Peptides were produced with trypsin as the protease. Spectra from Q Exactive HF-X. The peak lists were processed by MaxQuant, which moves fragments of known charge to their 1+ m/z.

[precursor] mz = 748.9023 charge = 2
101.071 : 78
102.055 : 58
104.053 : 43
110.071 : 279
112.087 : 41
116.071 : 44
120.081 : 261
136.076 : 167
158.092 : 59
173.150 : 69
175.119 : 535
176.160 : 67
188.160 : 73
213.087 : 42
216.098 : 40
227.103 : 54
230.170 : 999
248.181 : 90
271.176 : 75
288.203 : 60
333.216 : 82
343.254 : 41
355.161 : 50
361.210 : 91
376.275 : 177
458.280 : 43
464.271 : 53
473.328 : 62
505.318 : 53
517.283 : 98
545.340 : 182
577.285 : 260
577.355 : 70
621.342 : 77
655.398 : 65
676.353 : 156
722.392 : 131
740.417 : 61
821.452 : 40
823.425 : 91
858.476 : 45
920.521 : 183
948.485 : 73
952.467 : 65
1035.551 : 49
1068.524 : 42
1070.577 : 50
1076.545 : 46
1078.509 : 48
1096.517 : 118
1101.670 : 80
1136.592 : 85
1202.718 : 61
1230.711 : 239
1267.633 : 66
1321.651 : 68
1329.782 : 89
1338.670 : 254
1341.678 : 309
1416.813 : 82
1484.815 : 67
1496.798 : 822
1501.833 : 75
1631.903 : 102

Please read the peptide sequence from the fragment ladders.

At charge 2+, a precursor m/z of 748.9023 gives a neutral mass of 1495.790 Da.

y ions, from the C-terminus, starting at water plus a proton (19.018):
y1 175.119: +156.101 = R
y2 288.203: +113.084 = L/I
y 545.340: +257.137 = a gap that could be R + T
y 821.452: +276.112 = a gap that could be E + F
y 920.521: +99.069 = V
y 1035.551: +115.030 = D
y 1136.592: +101.041 = T
What remains between the final y ion and the whole peptide (MH+)? 360.21 = M with the terminal +229.16

For the b series, read from the N-terminus and start from a proton (1.007):
b1 361.210: +360.203 = M with the terminal +229.16
b3 577.285: +216.075 = a gap that could be D + T, or E + S
b4 676.353: +99.068 = V
b5 823.425: +147.072 = F
b6 952.467: +129.042 = E
b8 1096.517: +144.050 = a gap that could be G + S
From the last b ion up to MH+ less water: 382.27 = residues left unassigned

The complement of y 288.203 lies 113.08 from b 1096.517: L/I

Combined: [TMT6plex]-MTDVFE[144.050]LLR. These steps give only the mass of each gap. Mass does not tell L from I, so L stands for either.

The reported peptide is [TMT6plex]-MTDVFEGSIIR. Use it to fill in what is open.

144.050 Da is GS, whose residues add up to 144.053.
The peptide's calculated mass is 1495.791 Da.

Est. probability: 99%
Peak annotations: 102.055 = imm. E | 104.053 = imm. M | 112.087 = imm. R-NH3 | 120.081 = imm. F | 158.092 = y1-NH3 | 175.119 = y1 | 230.170 = tag ion | 271.176 = y2-NH3 | 288.203 = y2 | 333.216 = a1 | 361.210 = b1 | 545.340 = y5 | 577.285 = b3 | 676.353 = b4 | 821.452 = y7 | 823.425 = b5 | 920.521 = y8 | 952.467 = b6 | 1035.551 = y9 | 1068.524 = a8 | 1078.509 = b8-H2O | 1096.517 = b8 | 1136.592 = y10 | 1496.798 = p